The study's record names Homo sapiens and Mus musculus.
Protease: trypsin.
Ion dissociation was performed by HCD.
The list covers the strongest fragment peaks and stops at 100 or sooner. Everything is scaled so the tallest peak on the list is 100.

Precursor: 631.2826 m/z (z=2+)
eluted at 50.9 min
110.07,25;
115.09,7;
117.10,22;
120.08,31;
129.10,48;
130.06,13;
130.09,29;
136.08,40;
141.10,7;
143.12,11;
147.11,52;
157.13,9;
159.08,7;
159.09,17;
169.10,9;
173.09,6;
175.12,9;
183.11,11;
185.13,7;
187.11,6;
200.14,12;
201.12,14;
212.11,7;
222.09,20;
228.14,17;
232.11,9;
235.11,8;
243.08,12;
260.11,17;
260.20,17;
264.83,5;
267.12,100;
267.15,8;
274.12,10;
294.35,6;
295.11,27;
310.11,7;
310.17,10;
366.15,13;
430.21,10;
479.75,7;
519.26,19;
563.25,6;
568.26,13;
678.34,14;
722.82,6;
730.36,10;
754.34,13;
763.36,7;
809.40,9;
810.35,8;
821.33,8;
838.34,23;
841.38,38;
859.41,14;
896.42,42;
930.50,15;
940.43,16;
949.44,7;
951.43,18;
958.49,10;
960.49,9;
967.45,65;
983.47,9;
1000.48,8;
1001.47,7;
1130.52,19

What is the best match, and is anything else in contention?
MYASMSDCLIK
Conf.: 0.99

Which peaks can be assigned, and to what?
129.10: y1-H2O+, 130.09: y1-NH3+, 136.08: imm Y, 147.11: y1+, 260.20: y2+, 267.12: a2+, 295.11: b2+, 366.15: b3+, 678.34: y6+, 809.40: y7+, 896.42: y8+, 949.44: y9-H2O+, 967.45: y9+, 1130.52: y10+

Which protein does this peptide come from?
Mitochondrial glutamate carrier 1 (Slc25a22, Q9D6M3, Mus musculus), residues 45 to 55.

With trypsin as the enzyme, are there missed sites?
No.

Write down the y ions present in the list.
y1, y2, y6, y7, y8, y9 and y10.

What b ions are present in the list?
b2 and b3.